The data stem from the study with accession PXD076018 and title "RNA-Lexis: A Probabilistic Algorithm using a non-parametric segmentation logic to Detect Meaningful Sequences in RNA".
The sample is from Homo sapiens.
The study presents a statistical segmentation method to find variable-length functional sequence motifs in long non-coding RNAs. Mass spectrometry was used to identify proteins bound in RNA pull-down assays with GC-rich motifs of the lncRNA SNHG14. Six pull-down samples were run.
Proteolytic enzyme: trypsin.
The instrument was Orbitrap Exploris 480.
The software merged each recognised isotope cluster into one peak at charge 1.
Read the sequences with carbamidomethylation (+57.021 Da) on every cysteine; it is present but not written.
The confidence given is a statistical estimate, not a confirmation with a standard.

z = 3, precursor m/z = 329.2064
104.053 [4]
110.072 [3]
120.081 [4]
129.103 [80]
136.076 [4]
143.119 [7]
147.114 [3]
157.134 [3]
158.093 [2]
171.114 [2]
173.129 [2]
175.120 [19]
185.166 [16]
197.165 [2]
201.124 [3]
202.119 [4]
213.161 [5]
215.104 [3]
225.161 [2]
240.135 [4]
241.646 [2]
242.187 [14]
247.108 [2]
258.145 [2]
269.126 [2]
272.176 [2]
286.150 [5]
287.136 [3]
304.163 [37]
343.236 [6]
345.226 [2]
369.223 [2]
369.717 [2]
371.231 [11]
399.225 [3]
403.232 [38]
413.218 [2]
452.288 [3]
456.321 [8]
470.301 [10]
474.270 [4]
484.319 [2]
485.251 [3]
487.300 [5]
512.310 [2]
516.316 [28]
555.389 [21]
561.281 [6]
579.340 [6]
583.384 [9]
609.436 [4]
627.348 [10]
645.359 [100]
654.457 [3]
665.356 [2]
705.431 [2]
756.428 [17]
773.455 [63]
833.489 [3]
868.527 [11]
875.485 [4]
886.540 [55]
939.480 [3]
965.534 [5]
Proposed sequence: VLKEIVER
Confidence: confident
Modifications: none | Chemical formula: C44H80N12O13 | Calculated mass: 984.5968 Da | Precursor mass error: +0.6 ppm | Share of listed intensity explained: 70% | Bonds covered: 7 of 7 | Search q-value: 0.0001 | Protein match: Caprin-1 (CAPRIN1, Q14444) | Protein's organism: Homo sapiens | Residues the ladder does not order: none
Fragment matches:
158.093	y1-NH3
175.120	y1
185.166	a2
202.119	y3++
213.161	b2
240.135	int(KE-H2O)
242.187	int(LK)
258.145	int(KE)
286.150	y2-H2O
287.136	y2-NH3
304.163	y2
371.231	int(LKE)
403.232	y3
452.288	b4-H2O
470.301	b4
516.316	y4
555.389	a5
583.384	b5
627.348	y5-H2O
645.359	y5
756.428	y6-NH3
773.455	y6
868.527	y7-H2O
886.540	y7